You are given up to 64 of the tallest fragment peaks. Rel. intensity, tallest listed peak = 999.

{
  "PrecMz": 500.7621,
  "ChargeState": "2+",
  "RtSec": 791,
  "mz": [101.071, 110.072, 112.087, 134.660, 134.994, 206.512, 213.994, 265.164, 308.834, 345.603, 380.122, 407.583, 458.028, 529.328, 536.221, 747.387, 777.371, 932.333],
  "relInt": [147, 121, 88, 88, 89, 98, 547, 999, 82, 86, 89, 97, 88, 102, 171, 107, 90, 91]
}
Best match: LENDPRTR
Assignment confidence: weak
Fragment annotation:
m/z 529.328: y4
m/z 265.164: y4^2
m/z 112.087: R-NH3 immonium

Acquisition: Species of origin: Mus musculus. enzyme=trypsin. Tandem mass spectra were obtained on Q Exactive HF by means of HCD fragmentation.